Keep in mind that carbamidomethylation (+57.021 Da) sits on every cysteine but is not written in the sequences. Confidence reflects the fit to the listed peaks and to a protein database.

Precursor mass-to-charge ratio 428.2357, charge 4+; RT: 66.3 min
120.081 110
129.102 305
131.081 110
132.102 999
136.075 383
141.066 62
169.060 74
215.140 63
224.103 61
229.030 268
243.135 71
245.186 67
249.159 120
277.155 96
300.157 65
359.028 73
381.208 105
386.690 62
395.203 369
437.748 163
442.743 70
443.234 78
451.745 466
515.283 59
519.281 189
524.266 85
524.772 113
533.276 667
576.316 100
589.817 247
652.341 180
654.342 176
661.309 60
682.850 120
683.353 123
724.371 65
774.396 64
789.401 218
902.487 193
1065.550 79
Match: KALSDHHIYLEGTLL (high, 99%)
Theoretical neutral mass: 1708.9148 Da | Precursor error: -0.7 ppm | Matched intensity: 76% | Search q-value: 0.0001 | From protein: Fructose-bisphosphate aldolase A (ALDOA, P04075) | Position in protein: 215-229 | Precursor neutral mass: 1708.914 Da
Annotation: 132.102 is y1, 533.276 is b9^2+, 451.745 is b8^2+, 136.075 is immonium Y, 395.203 is b7^2+, 589.817 is b10^2+, 789.401 is b7, 902.487 is b8, 519.281 is internal IYLE, 652.341 is b6, 654.342 is b11^2+, 683.353 is b12^2+ M+1, 682.850 is b12^2+, 249.159 is internal IY-28, 277.155 is internal IY, 524.266 is b9-18^2+, 1065.550 is b9, 443.234 is b8-17^2+, 243.135 is internal LE, 442.743 is b8-18^2+, 245.186 is y2, 724.371 is b13-18^2+, 300.157 is internal LEG, 215.140 is internal TL, 386.690 is b7-17^2+, 515.283 is b5

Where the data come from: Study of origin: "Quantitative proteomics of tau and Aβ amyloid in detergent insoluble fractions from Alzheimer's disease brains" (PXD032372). Sample organism: Homo sapiens. Sample details: material: frontal cortex; clinical group: Alzheimer's disease. Protease for the digest: Lys-N. Fragment spectra were generated by HCD and measured on Orbitrap Eclipse.